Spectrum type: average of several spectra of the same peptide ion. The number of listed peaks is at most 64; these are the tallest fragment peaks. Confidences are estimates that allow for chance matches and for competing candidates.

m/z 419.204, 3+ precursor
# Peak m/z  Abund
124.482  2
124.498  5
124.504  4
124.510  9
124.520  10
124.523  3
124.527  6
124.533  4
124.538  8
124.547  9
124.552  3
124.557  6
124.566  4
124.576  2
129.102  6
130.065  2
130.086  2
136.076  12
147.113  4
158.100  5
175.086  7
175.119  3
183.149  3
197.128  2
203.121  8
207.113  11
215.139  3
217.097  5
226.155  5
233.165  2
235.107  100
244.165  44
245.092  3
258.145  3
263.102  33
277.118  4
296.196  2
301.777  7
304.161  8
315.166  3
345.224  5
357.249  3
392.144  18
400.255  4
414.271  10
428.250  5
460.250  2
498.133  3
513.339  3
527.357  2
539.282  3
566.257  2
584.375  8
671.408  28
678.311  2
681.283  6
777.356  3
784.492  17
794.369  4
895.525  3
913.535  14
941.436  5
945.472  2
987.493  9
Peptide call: DFELS[Phospho]GIGLPK, probability 99%
PTMs: phosphorylation on S5; Calculated monoisotopic mass: 1254.5897 Da; Intensity explained: 47%; Backbone bonds with an ion: 8 of 10; Protein match: Oligopeptidase A (prlC, P27298); Organism: Escherichia coli; Residues the ladder does not order: D1-F2, L4-S5
Annotated peaks:
129.102 → y1-H2O
130.086 → y1-NH3
147.113 → y1
226.155 → y2-H2O
235.107 → a2
244.165 → y2
245.092 → b2-H2O
263.102 → b2
277.118 → FE internal
357.249 → y3
392.144 → b3
414.271 → y4
527.357 → y5
584.375 → y6
895.525 → y9-H3PO4

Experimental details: The sample was obtained from Escherichia coli. Fragmentation mode: HCD.